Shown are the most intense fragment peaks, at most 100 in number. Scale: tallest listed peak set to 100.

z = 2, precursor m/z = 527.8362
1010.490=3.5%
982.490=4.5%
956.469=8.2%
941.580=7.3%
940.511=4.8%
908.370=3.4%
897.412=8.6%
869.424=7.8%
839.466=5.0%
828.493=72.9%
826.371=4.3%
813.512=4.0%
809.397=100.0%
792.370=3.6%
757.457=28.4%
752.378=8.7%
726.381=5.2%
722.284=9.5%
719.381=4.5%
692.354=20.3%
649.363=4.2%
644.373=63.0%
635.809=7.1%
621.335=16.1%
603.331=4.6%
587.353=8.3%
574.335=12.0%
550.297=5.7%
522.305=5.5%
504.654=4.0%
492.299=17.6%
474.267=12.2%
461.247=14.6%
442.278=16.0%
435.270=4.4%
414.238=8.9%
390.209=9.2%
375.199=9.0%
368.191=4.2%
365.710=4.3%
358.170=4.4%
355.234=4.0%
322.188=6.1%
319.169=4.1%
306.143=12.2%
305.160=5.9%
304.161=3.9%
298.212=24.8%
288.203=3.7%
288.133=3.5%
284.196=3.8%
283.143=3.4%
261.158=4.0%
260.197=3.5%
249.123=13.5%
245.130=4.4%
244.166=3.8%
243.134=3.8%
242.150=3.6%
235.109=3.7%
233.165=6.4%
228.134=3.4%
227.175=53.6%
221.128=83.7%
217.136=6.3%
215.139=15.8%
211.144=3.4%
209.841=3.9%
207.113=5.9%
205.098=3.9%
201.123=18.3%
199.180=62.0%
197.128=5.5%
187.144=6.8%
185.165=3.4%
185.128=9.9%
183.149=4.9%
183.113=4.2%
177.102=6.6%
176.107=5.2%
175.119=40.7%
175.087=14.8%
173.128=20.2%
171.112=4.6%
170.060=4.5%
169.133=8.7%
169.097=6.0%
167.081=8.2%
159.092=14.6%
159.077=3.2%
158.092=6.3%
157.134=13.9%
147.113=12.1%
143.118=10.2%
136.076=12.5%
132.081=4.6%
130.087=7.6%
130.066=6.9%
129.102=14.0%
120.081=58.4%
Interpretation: LLALGLVAER
Match probability: 0.99
Other possibilities: none found
Calculated mass: 1053.6546 Da | Matched intensity: 33% | Cleavages seen: 9 of 9 | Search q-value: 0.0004 | From protein: Protein timeless homolog (TIMELESS, Q9UNS1) | Residues: 931-940 | Residues the ladder does not order: none
Annotated peaks: 158.092 y1-NH3 | 175.119 y1 | 199.180 a2 | 227.175 b2 | 242.150 internal ALG | 284.196 internal LGL | 298.212 b3 | 304.161 y2 | 355.234 internal LALG | 358.170 y3-NH3 | 375.199 y3 | 474.267 y4 | 587.353 y5 | 644.373 y6 | 757.457 y7 | 828.493 y8 | 941.580 y9

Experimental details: Species of origin: Homo sapiens. The study asks how meningitis-causing bacteria (NMEC, GBS and SPN) cross the blood-brain barrier, testing whether bacteria-containing vesicles fuse with transferrin receptor vesicles to allow transcytosis in human brain microvascular endothelial cells. Bacteria-containing vesicles were isolated magnetically from infected cells for proteomic analysis. Recorded for this sample: strain: HBMEC (human brain microvascular endothelial cells). Enzyme used for proteolysis: trypsin. Data were collected with HCD fragmentation on Q Exactive HF.